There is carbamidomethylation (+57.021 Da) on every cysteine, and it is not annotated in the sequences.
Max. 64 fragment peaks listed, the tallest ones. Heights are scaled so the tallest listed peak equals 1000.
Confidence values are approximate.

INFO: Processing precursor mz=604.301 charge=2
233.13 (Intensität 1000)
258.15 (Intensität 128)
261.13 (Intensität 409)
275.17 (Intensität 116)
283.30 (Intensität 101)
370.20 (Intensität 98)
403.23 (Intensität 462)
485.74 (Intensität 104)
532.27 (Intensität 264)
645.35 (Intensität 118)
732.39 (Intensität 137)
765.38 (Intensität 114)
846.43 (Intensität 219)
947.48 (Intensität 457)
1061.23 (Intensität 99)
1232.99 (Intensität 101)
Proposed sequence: M[+15.9949]LTNSLEGAQK
Posterior probability: 99%
Also possible: none
Mods: oxidation on M1
Calculated mass: 1206.5914 Da
Explained intensity: 84%
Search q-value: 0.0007
Protein match: Protein translocase subunit SecA (secA, B1XL02)
Residues: 718-728
Observed mass: 1206.587 Da
Residues the ladder does not order: M1-L2, G8-A9, Q10-K11
Peak assignments: 275.17 (y2); 403.23 (y4); 532.27 (y5); 645.35 (y6); 732.39 (y7); 846.43 (y8); 947.48 (y9); 261.13 (b2); 258.15 (y2-NH3); 233.13 (a2)

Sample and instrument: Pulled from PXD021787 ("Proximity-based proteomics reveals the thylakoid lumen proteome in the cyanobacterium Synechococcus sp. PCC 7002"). Species in the dataset: Synechococcus sp. and Picosynechococcus sp. PCC 7002. Enzyme used for proteolysis: trypsin. Acquisition was done on Q Exactive HF-X. The peak lists were processed by MaxQuant, which moves fragments of known charge to their 1+ m/z.